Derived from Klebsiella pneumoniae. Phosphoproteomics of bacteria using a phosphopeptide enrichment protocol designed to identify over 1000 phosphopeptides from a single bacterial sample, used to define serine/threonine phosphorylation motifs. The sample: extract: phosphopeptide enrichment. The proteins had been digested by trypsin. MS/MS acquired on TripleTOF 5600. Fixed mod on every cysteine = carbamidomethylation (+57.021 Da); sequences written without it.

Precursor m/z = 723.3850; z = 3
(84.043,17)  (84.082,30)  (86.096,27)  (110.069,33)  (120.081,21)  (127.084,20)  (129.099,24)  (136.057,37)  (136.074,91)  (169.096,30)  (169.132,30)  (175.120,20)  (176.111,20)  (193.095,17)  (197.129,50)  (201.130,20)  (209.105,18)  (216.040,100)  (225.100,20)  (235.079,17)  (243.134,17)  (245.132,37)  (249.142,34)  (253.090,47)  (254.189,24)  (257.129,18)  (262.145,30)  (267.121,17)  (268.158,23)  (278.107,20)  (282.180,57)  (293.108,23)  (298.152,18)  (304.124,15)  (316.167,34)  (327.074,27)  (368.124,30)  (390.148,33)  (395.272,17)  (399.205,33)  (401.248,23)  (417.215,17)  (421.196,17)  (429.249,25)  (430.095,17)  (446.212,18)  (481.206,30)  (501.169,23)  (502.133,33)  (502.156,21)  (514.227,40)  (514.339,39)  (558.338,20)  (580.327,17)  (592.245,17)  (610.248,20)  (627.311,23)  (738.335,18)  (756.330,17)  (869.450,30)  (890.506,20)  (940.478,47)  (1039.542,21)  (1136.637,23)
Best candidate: FPAIIYGGAAAPVAIELDHDK
Probability correct: 0.90
Modifications: none
Molecular formula: C101H154N24O29
Calculated monoisotopic mass: 2167.1314 Da
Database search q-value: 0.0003
Protein's organism: Klebsiella pneumoniae
Fragment ions:
84.082 → K-NH3 immonium
86.096 → L/I immonium
110.069 → H immonium
120.081 → F immonium
136.074 → Y immonium
245.132 → b(2)
298.152 → b(3)-H2O
316.167 → b(3)
368.124 → int(DHD)
399.205 → y(3)
429.249 → b(4)
481.206 → int(LDHD)
514.227 → y(4)
627.311 → y(5)
738.335 → y(6)-H2O
869.450 → y(7)
940.478 → y(8)
1039.542 → y(9)